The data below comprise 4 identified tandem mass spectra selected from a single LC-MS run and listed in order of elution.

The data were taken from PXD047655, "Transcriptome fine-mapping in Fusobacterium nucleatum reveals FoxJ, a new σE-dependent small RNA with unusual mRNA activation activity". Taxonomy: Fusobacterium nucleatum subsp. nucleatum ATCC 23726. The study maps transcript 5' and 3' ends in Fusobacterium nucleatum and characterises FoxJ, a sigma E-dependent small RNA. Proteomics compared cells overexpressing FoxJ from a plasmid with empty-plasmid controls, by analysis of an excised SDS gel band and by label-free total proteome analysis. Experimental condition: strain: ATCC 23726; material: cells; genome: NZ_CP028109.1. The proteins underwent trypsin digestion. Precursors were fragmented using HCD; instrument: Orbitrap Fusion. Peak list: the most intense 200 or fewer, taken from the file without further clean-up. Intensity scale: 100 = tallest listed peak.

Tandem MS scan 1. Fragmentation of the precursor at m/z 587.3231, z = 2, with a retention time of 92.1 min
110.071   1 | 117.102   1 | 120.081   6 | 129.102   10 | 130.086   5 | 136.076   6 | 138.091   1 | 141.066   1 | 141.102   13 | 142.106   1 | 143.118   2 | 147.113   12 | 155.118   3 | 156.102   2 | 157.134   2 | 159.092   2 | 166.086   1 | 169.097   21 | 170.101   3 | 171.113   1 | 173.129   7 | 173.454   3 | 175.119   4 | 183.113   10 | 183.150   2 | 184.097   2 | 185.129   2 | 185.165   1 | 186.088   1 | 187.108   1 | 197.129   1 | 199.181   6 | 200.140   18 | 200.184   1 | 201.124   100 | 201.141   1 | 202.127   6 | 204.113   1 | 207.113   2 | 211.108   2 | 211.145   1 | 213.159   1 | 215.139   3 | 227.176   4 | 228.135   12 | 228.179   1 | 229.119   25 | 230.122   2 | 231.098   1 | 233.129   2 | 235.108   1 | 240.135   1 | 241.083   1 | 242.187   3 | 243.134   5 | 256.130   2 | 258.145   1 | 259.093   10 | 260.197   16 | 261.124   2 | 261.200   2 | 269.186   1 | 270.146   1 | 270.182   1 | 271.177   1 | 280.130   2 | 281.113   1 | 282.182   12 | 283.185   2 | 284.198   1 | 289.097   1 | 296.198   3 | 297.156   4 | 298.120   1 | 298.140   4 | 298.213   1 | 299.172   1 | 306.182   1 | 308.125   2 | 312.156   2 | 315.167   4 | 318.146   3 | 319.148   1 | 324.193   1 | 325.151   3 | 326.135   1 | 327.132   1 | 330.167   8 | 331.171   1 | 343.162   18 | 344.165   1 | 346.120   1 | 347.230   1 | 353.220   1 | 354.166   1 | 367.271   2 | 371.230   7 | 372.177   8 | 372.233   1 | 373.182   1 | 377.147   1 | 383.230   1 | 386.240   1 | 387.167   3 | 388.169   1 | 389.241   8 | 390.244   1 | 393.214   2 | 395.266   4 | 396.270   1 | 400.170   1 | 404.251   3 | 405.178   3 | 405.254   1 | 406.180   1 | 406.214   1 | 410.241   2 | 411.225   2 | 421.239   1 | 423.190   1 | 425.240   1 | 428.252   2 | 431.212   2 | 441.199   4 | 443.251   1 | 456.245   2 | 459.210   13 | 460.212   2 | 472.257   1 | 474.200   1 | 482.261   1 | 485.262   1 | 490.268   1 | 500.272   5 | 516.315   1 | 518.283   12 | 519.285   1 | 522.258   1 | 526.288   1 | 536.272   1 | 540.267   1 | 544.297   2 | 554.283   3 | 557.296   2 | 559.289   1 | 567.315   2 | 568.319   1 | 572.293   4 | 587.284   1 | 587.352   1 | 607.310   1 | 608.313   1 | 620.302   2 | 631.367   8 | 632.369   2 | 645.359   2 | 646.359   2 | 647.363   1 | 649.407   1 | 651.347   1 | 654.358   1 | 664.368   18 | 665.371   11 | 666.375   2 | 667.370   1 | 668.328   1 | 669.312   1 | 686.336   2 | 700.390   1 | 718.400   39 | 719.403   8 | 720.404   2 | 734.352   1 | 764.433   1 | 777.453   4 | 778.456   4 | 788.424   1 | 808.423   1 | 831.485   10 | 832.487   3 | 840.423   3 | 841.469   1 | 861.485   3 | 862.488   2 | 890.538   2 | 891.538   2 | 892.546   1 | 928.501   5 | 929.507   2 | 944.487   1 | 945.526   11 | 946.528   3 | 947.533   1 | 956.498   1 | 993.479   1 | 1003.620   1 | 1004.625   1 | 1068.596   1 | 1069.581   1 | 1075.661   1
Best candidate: DLNISIEELK
Confidence: confident, 99%
Mass error: +2.4 ppm
Share of listed intensity explained: 58%
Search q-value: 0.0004
Assignments: 129.102 is y1-18, 130.086 is y1-17, 147.113 is y1, 200.140 is int(LN-28), 201.124 is a2, 201.141 is int(LN-28) isotope, 202.127 is a2 isotope, 211.108 is b2-18, 215.139 is int(IE-28), 228.135 is int(LN), 229.119 is b2, 230.122 is b2 isotope, 231.098 is int(EE-28), 241.083 is int(EE-18), 242.187 is y2-18, 243.134 is int(IE), 259.093 is int(EE), 260.197 is y2, 261.200 is y2 isotope, 312.156 is int(SIE-18), 315.167 is a3, 325.151 is b3-18, 326.135 is b3-17, 330.167 is int(SIE), 331.171 is int(SIE) isotope, 343.162 is b3, 344.165 is b3 isotope, 354.166 is int(IEE-18), 371.230 is y3-18, 372.177 is int(IEE), 372.233 is y3-18 isotope, 373.182 is int(IEE) isotope, 389.241 is y3, 390.244 is y3 isotope, 428.252 is a4, 443.251 is int(ISIE), 456.245 is b4, 459.210 is int(SIEE), 460.212 is int(SIEE) isotope, 485.262 is int(IEEL), 500.272 is y4-18, 518.283 is y4, 519.285 is y4 isotope, 631.367 is y5, 632.369 is y5 isotope, 700.390 is y6-18, 718.400 is y6, 719.403 is y6 isotope, 720.404 is y6 2nd isotope, 831.485 is y7, 832.487 is y7 isotope, 928.501 is y8-17, 929.507 is y8-17 isotope, 945.526 is y8, 946.528 is y8 isotope, 947.533 is y8 2nd isotope

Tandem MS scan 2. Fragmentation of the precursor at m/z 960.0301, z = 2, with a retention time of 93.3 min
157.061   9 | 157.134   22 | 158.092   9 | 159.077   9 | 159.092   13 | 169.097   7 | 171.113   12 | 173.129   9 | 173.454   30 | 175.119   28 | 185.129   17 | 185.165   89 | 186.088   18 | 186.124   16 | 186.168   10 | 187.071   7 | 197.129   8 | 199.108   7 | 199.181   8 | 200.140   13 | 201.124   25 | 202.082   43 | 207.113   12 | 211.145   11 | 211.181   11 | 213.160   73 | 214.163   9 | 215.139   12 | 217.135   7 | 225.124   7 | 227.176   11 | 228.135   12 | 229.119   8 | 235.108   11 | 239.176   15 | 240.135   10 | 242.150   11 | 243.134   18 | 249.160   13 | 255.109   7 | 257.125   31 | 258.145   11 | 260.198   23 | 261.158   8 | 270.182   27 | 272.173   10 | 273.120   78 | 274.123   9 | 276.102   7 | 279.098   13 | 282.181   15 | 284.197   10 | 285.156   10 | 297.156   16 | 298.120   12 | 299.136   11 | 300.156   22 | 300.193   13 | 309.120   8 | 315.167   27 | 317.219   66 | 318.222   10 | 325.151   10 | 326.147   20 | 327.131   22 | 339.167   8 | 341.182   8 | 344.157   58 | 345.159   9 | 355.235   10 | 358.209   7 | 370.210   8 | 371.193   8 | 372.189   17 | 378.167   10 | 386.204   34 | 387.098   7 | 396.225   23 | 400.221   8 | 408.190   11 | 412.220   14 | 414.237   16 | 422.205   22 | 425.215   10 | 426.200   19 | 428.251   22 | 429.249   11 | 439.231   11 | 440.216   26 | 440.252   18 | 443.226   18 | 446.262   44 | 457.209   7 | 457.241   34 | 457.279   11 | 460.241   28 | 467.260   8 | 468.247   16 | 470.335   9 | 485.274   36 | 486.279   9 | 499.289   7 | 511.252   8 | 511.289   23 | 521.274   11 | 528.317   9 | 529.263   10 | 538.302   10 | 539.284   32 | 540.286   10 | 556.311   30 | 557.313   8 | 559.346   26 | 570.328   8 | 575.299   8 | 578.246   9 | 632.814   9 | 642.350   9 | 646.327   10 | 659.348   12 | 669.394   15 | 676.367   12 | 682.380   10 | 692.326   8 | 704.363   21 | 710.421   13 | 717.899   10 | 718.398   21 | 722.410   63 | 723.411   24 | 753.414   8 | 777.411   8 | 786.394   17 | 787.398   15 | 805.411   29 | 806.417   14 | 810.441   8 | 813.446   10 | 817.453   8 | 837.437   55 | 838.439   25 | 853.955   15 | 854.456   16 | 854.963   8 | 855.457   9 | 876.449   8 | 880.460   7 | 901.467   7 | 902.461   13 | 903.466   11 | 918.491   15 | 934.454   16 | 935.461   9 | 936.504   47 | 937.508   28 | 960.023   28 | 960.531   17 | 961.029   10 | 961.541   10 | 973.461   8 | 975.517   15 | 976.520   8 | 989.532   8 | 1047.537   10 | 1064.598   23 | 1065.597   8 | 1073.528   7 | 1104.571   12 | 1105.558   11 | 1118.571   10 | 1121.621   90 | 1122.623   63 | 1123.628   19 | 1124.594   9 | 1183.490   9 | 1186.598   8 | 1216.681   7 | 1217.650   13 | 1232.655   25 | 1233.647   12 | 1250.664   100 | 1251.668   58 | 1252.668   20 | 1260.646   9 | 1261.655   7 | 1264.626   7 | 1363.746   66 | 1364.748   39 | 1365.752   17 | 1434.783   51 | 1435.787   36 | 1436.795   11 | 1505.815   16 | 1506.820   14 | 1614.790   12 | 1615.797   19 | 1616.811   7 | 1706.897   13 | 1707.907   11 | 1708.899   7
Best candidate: VLSNAAIEGKVDYLEGLK
Confidence: confident, 99%
Mass error: +2.3 ppm
Share of listed intensity explained: 64%
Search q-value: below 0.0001
Assignments: 157.134 is int(AI-28), 158.092 is int(NA-28), 159.077 is int(EG-28), 171.113 is int(GL), 173.129 is int(LS-28), 185.129 is int(AI), 185.165 is a2, 186.088 is int(NA), 186.124 is int(GK), 186.168 is a2 isotope, 187.071 is int(EG), 201.124 is int(LS), 202.082 is int(SN), 213.160 is b2, 214.163 is b2 isotope, 215.139 is int(IE-28), 225.124 is int(IE-18), 243.134 is int(IE), 255.109 is int(SNA-18), 257.125 is int(NAA), 260.198 is y2, 273.120 is int(SNA), 274.123 is int(SNA) isotope, 279.098 is int(DY), 282.181 is b3-18, 297.156 is int(LSN-18), 300.156 is int(IEG), 300.193 is b3, 315.167 is int(LSN), 317.219 is y3, 318.222 is y3 isotope, 344.157 is int(SNAA), 345.159 is int(SNAA) isotope, 370.210 is int(NAAI), 371.193 is int(AIEG), 378.167 is int(VDY), 386.204 is int(LSNA), 396.225 is b4-18, 400.221 is int(GKVD), 414.237 is b4, 428.251 is y4-18, 446.262 is y4, 457.279 is a5, 467.260 is b5-18, 468.247 is b5-17, 485.274 is b5, 486.279 is b5 isotope, 528.317 is a6, 538.302 is b6-18, 539.284 is b6-17, 540.286 is b6-17 isotope, 556.311 is b6, 557.313 is b6 isotope, 559.346 is y5, 669.394 is b7, 682.380 is y12^2+, 717.899 is y13^2+, 722.410 is y6, 723.411 is y6 isotope, 753.414 is y14^2+, 810.441 is y15^2+, 837.437 is y7, 838.439 is y7 isotope, 853.955 is y16^2+, 854.456 is y16^2+ isotope, 854.963 is y16^2+ 2nd isotope, 855.457 is y16^2+ 3rd isotope, 918.491 is y8-18, 936.504 is y8, 937.508 is y8 isotope, 960.023 is prec^2+, 960.531 is prec^2+ isotope, 961.029 is prec^2+ 2nd isotope, 1064.598 is y9, 1065.597 is y9 isotope, 1121.621 is y10, 1122.623 is y10 isotope, 1123.628 is y10 2nd isotope, 1232.655 is y11-18, 1250.664 is y11, 1251.668 is y11 isotope, 1252.668 is y11 2nd isotope, 1363.746 is y12, 1364.748 is y12 isotope, 1365.752 is y12 2nd isotope, 1434.783 is y13, 1435.787 is y13 isotope, 1436.795 is y13 2nd isotope, 1505.815 is y14, 1506.820 is y14 isotope, 1706.897 is y16, 1707.907 is y16 isotope, 1708.899 is y16 2nd isotope

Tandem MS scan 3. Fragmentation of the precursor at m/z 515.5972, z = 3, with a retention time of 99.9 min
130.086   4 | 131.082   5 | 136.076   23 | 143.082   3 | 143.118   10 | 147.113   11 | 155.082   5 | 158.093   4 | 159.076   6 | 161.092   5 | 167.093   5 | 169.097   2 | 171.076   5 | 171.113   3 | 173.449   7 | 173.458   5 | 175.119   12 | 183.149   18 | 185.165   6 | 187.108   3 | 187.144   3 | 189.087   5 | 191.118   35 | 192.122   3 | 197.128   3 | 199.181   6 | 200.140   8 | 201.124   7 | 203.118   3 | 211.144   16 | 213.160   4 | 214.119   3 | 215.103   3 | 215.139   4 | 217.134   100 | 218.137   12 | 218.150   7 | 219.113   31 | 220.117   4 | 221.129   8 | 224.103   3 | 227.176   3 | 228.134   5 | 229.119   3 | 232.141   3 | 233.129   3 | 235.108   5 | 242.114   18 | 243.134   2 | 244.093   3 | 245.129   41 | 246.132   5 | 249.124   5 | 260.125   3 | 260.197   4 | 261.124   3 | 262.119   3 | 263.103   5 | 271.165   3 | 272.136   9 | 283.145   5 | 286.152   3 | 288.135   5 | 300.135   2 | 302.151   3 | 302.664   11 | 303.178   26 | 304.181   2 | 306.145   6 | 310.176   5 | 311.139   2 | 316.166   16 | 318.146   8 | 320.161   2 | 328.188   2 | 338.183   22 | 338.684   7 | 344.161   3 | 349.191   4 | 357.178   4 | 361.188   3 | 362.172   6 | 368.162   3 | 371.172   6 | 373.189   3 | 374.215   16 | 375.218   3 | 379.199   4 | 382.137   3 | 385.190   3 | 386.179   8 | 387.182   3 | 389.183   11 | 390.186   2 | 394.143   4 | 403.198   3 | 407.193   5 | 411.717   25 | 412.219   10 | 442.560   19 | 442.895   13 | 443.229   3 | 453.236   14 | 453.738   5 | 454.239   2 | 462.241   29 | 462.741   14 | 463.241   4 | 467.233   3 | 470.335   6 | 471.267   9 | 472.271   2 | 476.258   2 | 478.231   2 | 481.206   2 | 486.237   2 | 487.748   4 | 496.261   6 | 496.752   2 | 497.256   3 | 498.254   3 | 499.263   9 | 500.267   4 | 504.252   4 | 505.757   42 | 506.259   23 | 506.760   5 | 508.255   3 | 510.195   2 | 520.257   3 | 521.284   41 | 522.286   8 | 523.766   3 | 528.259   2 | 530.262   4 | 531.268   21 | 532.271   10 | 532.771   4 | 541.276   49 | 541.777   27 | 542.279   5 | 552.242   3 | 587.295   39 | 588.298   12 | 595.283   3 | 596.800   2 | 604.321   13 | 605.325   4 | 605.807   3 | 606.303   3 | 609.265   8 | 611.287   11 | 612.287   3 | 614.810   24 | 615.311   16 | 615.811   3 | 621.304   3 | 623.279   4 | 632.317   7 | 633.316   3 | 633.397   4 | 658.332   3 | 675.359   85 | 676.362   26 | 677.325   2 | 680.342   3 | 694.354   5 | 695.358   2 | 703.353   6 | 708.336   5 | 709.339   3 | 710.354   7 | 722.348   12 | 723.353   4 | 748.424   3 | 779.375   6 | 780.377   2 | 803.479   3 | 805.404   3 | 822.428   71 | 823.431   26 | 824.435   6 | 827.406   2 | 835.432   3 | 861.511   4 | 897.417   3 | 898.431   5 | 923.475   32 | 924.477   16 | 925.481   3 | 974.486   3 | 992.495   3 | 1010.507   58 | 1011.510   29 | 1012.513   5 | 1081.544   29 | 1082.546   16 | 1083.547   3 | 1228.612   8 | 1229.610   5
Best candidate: VDEHAGLLVDFMAK
Confidence: fairly confident, 90%
Mass error: -0.4 ppm
Share of listed intensity explained: 6%
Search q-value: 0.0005
Assignments: 130.086 is y1-17, 147.113 is y1, 187.108 is a2, 200.140 is y2-18, 201.124 is y2-17, 215.103 is b2, 218.150 is y2, 306.145 is y5^2+, 349.191 is y3, 481.206 is b4, 496.261 is y4, 552.242 is b5, 609.265 is b6, 611.287 is y5, 612.287 is y5 isotope, 694.354 is a7, 695.358 is a7 isotope, 710.354 is y6, 722.348 is b7, 723.353 is b7 isotope, 835.432 is b8

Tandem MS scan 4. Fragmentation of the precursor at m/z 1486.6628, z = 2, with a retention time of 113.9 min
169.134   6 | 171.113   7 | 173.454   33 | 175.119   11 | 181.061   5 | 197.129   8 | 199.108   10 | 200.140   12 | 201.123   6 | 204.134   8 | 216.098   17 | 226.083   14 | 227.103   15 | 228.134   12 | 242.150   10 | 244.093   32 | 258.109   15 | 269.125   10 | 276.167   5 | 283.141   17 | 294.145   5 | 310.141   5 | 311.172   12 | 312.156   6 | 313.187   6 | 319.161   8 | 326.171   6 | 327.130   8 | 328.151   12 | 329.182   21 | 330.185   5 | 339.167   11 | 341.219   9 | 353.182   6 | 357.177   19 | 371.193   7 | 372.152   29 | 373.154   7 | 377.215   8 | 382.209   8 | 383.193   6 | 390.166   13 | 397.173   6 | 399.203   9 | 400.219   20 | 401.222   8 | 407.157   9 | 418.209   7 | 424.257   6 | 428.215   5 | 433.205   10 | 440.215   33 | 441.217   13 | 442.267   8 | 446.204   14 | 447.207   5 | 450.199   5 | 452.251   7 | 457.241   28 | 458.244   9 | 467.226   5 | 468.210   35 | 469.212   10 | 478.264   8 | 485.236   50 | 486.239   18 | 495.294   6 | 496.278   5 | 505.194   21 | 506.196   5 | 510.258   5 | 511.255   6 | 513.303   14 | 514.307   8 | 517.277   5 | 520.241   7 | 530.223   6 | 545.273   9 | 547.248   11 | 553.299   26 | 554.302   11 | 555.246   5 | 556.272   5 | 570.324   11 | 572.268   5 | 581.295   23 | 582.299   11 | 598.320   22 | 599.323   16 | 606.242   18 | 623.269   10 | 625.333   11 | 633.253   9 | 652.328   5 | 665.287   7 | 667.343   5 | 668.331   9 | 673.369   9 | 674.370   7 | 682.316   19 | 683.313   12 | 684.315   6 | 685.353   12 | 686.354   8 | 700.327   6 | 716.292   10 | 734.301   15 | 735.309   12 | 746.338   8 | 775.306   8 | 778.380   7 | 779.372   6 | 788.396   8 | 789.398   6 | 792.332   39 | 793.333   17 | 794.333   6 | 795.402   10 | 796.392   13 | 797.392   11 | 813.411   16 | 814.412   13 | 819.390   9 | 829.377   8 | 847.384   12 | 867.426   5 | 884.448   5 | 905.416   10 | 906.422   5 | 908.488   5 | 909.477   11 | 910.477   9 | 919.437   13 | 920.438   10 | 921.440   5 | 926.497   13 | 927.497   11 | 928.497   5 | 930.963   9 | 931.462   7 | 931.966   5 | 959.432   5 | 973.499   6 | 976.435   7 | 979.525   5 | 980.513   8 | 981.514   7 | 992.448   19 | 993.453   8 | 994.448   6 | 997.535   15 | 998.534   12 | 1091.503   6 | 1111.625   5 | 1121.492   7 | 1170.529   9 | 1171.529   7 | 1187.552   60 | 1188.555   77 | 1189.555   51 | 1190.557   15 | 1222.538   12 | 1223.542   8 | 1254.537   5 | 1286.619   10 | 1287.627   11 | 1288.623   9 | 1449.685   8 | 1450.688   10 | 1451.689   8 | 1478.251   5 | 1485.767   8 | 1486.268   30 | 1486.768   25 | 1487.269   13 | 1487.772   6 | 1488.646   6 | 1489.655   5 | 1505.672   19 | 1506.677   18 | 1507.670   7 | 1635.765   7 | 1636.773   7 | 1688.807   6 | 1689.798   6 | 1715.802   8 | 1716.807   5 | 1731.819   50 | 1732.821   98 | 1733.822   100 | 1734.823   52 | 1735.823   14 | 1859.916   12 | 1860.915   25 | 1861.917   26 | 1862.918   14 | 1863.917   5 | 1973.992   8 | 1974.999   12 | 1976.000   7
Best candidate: TPEYDQLFSGDPVW(+15.99)VTESIGGMNNDGK
Confidence: fairly confident, 90%
Competing matches: TPEYDQLFSGDP(+15.99)VWVTESIGGMNNDGK [doubtful, 5%]
The site of the modification is ambiguous.
Mass error: -2.4 ppm
Share of listed intensity explained: 14%
Assignments (top candidate): 171.113 is a2, 199.108 is b2, 204.134 is y2, 310.141 is b3-18, 319.161 is y3, 328.151 is b3, 433.205 is y4, 530.223 is y5-17, 547.248 is y5, 606.242 is b5, 716.292 is b6-18, 734.301 is b6, 735.309 is b6 isotope, 775.306 is y8-17, 792.332 is y8, 793.333 is y8 isotope, 794.333 is y8 2nd isotope, 819.390 is a7, 829.377 is b7-18, 847.384 is b7, 905.416 is y9, 906.422 is y9 isotope, 976.435 is b8-18, 992.448 is y10, 993.453 is y10 isotope, 994.448 is y10 2nd isotope, 1121.492 is y11, 1222.538 is y12, 1223.542 is y12 isotope, 1505.672 is y14-18, 1506.677 is y14-18 isotope, 1507.670 is y14-18 2nd isotope
Likely also present: GAENILSQIAIKPGQYVPGNMYFTTTR, 2+, precursor 1485.26. Ions: 175.119 is y1, 258.109 is b3, 276.167 is y2, 372.152 is b4, 377.215 is y3, 478.264 is y4, 485.236 is b5, 598.320 is b6, 625.333 is y5, 685.353 is b7, 788.396 is y6, 813.411 is b8, 919.437 is y7, 926.497 is b9, 997.535 is b10, 1187.552 is y10, 1286.619 is y11, 1449.685 is y12, 1731.819 is y15, 1859.916 is y16